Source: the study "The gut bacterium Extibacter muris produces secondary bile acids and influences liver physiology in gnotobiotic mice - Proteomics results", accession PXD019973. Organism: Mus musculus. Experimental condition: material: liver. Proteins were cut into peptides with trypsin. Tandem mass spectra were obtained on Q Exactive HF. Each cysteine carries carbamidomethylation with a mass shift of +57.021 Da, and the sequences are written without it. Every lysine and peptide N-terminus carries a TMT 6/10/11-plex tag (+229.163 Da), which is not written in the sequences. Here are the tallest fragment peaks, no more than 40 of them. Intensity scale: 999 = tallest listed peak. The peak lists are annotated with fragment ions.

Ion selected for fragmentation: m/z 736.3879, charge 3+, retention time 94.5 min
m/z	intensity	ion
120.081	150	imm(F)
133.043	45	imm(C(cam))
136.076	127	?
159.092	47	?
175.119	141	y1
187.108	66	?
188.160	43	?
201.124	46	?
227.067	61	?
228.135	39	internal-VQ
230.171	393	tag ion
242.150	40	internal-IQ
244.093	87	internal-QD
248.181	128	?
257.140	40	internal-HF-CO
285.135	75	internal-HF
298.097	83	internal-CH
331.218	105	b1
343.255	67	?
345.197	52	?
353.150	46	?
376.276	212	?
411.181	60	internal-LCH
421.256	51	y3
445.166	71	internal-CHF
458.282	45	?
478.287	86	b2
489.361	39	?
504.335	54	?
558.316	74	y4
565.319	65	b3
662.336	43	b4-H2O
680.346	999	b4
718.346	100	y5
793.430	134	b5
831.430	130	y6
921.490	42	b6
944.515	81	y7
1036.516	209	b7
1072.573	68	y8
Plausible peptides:
- TFSDIQDVQILCHFVR (prob. 99%)
Mods: only the fixed ones
Elemental formula: C96[13C]4H156N25[15N]O28S
Backbone bonds with an ion: 14 of 15
Protein: Peroxisomal sarcosine oxidase (Pipox, Q9D826)
Organism: Mus musculus
Neutral mass: 2206.142 Da
Residues the ladder does not order: F14-V15